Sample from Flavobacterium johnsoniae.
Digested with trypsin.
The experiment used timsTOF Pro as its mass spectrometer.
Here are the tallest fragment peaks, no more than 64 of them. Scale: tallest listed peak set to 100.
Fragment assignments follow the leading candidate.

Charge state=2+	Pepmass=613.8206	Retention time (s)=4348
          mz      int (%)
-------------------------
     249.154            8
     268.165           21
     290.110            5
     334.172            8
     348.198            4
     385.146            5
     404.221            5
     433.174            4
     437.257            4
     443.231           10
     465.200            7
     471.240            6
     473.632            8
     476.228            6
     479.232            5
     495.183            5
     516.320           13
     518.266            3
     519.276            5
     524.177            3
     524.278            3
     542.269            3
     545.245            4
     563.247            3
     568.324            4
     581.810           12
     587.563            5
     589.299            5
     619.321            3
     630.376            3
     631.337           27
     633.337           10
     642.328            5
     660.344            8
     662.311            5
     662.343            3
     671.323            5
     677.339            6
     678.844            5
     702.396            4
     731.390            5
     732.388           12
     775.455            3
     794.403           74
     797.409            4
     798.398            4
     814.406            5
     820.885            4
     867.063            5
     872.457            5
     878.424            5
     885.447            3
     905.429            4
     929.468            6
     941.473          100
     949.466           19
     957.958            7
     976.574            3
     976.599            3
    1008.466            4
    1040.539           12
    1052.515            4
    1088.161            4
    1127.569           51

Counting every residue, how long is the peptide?
10 residues long.

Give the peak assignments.
516.32: y4, 631.34: y5, 794.40: y6, 941.47: y7, 471.24: y7^2, 1040.54: y8, 1127.57: y9, 1052.52: b9, 268.17: b3-18

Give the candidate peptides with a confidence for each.
VSVFYDDLLR
Reliability: 99%